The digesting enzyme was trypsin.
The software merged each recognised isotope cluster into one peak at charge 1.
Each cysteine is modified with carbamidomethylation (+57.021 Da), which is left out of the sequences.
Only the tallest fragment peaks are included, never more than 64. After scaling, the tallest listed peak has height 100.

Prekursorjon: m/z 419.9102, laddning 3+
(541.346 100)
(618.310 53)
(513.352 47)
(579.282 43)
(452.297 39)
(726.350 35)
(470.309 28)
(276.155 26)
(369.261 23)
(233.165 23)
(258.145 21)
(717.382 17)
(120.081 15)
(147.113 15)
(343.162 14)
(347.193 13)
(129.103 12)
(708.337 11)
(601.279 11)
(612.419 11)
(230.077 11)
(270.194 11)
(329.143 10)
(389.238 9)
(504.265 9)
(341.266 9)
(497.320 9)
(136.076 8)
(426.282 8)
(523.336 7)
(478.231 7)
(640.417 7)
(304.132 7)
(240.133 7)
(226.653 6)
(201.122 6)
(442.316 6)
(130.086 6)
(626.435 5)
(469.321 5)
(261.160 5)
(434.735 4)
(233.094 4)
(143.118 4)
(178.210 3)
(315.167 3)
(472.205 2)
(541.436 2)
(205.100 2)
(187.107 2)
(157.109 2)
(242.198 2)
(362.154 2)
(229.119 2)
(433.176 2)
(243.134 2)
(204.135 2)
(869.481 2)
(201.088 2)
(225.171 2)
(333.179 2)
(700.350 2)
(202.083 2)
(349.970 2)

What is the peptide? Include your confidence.
RLVTAVNDIEK 99%

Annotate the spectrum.
129.103 [y1-18], 130.086 [y1-17], 147.113 [y1], 201.122 [int(VT)], 202.083 [int(ND-28)], 226.653 [b4-18^2], 229.119 [int(DI)], 230.077 [int(ND)], 242.198 [a2], 243.134 [int(IE)], 258.145 [y2-18], 270.194 [b2], 276.155 [y2], 329.143 [int(VND)], 341.266 [a3], 343.162 [int(NDI)], 369.261 [b3], 389.238 [y3], 442.316 [a4], 452.297 [b4-18], 470.309 [b4], 472.205 [int(NDIE)], 504.265 [y4], 513.352 [a5], 523.336 [b5-18], 541.346 [b5], 601.279 [y5-17], 612.419 [a6], 618.310 [y5], 640.417 [b6], 700.350 [y6-17], 717.382 [y6], 869.481 [b8]

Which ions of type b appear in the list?
b2, b3, b4, b5, b6 and b8.